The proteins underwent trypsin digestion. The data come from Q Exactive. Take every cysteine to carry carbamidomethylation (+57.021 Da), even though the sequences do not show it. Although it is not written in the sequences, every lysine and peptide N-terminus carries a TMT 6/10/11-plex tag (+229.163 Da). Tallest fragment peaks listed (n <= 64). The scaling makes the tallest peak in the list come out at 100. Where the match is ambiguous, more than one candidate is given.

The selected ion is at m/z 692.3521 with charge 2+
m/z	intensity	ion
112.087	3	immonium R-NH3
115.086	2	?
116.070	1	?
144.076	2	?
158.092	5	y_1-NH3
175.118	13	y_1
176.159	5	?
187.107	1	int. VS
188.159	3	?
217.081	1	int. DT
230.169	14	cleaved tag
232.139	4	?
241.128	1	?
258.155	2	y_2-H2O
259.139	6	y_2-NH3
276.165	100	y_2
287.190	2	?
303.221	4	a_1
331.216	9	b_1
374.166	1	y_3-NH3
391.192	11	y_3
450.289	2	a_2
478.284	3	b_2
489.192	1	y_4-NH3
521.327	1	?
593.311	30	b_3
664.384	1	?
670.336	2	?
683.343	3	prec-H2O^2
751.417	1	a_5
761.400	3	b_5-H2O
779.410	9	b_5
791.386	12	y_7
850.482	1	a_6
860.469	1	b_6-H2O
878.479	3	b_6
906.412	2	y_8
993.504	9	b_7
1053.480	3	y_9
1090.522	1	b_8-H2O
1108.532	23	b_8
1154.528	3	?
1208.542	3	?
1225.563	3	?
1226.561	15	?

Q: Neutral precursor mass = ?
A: 1382.690 Da, calculated as (m/z − 1.00728) × 2.

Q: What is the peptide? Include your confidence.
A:
  TFDVSVDDTR [high]

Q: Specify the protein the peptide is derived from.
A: Ig-like domain-containing protein (NEMVEDRAFT_v1g80763, A7RGM1), residues 449 to 458.

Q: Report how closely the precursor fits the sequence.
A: The m/z calculates to 692.3513, so the error is +1.1 ppm.

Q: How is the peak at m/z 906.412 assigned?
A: The identity of the m/z 906.412 peak is y_8: the last 8 residues (DVSVDDTR), charge 1+.

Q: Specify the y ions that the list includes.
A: y1, y2, y3, y7, y8 and y9.